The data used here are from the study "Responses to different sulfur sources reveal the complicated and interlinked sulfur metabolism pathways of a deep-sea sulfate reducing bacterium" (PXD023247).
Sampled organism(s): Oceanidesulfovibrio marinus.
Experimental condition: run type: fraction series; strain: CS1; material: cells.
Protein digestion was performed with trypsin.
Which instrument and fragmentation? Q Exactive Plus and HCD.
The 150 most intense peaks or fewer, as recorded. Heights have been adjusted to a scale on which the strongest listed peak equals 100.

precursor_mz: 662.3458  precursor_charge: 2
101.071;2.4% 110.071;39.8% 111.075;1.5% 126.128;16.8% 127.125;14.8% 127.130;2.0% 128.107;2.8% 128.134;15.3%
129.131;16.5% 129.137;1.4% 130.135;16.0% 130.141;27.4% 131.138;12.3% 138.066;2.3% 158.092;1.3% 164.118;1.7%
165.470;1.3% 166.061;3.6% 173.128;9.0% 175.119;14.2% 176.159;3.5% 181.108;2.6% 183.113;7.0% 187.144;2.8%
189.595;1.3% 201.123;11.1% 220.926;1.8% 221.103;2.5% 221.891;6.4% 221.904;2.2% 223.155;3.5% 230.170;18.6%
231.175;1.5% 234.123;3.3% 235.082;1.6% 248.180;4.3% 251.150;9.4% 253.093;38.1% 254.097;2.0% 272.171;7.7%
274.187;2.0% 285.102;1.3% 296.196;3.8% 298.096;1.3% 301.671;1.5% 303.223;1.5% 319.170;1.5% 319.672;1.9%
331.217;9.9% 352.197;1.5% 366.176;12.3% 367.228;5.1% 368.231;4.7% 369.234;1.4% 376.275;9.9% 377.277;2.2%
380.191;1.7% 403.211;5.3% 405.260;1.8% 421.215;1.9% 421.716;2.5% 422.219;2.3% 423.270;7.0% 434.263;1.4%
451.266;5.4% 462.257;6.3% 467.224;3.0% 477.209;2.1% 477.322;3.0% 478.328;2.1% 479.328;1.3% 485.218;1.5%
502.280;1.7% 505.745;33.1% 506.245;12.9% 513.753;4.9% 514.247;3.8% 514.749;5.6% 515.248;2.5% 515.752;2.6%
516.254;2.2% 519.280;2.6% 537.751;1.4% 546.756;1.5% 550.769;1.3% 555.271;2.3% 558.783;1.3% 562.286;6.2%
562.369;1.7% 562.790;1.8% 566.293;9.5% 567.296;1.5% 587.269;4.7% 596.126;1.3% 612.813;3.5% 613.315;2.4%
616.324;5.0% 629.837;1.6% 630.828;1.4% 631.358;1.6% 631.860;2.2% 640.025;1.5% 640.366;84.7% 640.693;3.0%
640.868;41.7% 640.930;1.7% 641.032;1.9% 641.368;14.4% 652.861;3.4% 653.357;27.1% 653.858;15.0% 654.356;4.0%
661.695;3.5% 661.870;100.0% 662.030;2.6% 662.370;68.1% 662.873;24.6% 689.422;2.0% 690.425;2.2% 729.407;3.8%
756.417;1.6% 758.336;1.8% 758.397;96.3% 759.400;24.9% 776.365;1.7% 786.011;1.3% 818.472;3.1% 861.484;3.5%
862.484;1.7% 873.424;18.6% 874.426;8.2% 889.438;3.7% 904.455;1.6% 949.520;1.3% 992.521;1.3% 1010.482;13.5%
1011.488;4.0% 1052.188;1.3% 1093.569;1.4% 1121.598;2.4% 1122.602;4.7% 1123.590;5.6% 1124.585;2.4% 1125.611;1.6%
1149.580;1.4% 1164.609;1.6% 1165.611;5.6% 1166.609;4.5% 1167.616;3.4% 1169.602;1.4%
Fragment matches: 175.119 y1 +R; 274.187 y2 +V; 758.397 y6; 873.424 y7 +D; 1010.482 y8 +H; 505.745 y8++; 562.286 y9++ +I; 612.813 y10++ +T; 201.123 b2 +VT; 451.266 b4 +IH; 566.293 b5 +D; 1149.580 b10; 158.092 y1-NH3; 183.113 b2-H2O; 296.196 b3-H2O; 173.128 a2; 423.270 a4; 223.155 IH-CO internal; 251.150 IH internal; 253.093 HD internal; 352.197 TIH internal; 366.176 IHD internal; 467.224 TIHD internal; 485.218 PC[Carbamidomethyl]NI internal; 110.071 imm. H; 126.128 tag reporter; 127.125 tag reporter; 127.130 tag reporter; 128.134 tag reporter; 129.131 tag reporter; 129.137 tag reporter; 130.135 tag reporter; 130.141 tag reporter; 131.138 tag reporter; 111.075 imm. H isotope; 254.097 HD internal isotope; 506.245 y8++ isotope; 562.790 y9++ isotope; 567.296 b5 isotope; 613.315 y10++ isotope; 759.400 y6 isotope; 874.426 y7 isotope; 1011.488 y8 isotope
Putative peptide: VTIHDPC[Carbamidomethyl]NIVR
Match probability: 99%
Formula: C56H94N18O17S | Theoretical neutral mass: 1322.6765 Da | Precursor error: +0.4 ppm | Explained intensity: 45% | Measured neutral mass: 1322.677 Da | Order taken from the database: P6-I9